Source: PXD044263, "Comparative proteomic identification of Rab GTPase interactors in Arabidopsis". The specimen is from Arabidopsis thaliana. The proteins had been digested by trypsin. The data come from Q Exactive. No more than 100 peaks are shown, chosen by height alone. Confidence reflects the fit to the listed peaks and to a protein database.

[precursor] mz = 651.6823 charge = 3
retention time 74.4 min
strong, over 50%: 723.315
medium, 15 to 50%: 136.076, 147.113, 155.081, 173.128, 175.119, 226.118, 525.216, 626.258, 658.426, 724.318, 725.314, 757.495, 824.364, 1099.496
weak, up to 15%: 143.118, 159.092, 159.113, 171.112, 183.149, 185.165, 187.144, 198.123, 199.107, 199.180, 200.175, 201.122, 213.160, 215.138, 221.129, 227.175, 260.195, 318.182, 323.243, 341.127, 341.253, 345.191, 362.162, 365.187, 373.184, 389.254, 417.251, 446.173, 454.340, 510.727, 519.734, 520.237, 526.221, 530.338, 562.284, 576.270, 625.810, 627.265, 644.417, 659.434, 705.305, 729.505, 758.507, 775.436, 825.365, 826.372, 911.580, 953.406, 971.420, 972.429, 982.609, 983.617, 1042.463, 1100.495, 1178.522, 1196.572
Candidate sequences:
1) KVILFGVPGAFTPTC(cam)SMK [almost certain]
Mods: carbamidomethylation on C15 | Calculated mass: 1952.0264 Da | Bonds covered: 13 of 17 | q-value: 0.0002 | Neutral mass: 1952.025 Da
Explained peaks: y1 +K at 147.11, y3 +SM at 365.19, y4 +C(cam) at 525.22, y5 +T at 626.26, y6 +P at 723.32, y6^2+ at 362.16, y7 +T at 824.36, y8 +F at 971.42, y9 +A at 1042.46, y10 +G at 1099.50, b3 +KVI at 341.25, b4 +L at 454.34, b6 +FG at 658.43, b7 +V at 757.50, b9 +PG at 911.58, b10 +A at 982.61, y6-H2O at 705.31, y8-H2O at 953.41, y11-H2O at 1178.52, b3-H2O at 323.24, a2 at 200.18, a7 at 729.51, PG internal at 155.08, TP-CO internal at 171.11, VI-CO internal at 185.17, TP internal at 199.11, IL-CO internal at 199.18, VI internal at 213.16, PGA internal at 226.12, IL internal at 227.18, LFG internal at 318.18, PGAF internal at 373.18, LFGV internal at 417.25, PTC(cam)S internal at 446.17, y4 isotope at 526.22, y5 isotope at 627.27, b6 isotope at 659.43, y6 isotope at 724.32, y7 isotope at 825.37, y7 2nd isotope at 826.37, y8 isotope at 972.43, b10 isotope at 983.62, y10 isotope at 1100.50